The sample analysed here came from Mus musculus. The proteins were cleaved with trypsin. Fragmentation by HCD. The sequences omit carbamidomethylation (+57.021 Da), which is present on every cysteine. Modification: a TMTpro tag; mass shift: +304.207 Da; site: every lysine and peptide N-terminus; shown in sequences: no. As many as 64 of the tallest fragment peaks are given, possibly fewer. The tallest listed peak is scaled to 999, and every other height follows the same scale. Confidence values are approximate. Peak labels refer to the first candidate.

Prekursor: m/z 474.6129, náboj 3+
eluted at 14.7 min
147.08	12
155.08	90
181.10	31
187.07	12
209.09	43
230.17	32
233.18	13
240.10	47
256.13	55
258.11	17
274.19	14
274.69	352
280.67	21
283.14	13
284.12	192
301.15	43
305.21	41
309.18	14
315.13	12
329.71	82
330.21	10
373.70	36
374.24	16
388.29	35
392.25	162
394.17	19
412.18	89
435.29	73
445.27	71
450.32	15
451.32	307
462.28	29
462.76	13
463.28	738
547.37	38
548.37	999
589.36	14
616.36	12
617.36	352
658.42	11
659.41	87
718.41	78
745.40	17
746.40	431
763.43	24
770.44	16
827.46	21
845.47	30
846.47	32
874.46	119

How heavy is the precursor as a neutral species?
By the relation M = (m/z − 1.00728) × 3, M is 1420.817 Da.

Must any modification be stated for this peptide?
Negative.

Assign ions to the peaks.
451.32 = y1 +K | 548.37 = y2 +P | 274.69 = y2++ | 392.25 = b1 +S | 463.28 = b2 +A | 617.36 = b4 +PG | 746.40 = b5 +E | 874.46 = b6 +Q | 658.42 = y3-H2O | 659.41 = y3-NH3 | 330.21 = y3-NH3++ | 845.47 = y5-NH3 | 445.27 = b2-H2O | 435.29 = a2 | 589.36 = a4 | 718.41 = a5 | 846.47 = a6 | 155.08 = PG internal | 187.07 = GE internal | 240.10 = EQ-H2O internal | 258.11 = EQ internal | 284.12 = PGE internal | 315.13 = GEQ internal | 412.18 = PGEQ internal | 305.21 = intact tag

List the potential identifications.
SAPGEQPK
Confidence: almost certain

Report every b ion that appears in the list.
b1, b2, b4, b5 and b6.

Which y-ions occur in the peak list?
y1 and y2.

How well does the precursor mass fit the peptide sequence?
The m/z calculates to 474.6130, so the error is -0.2 ppm.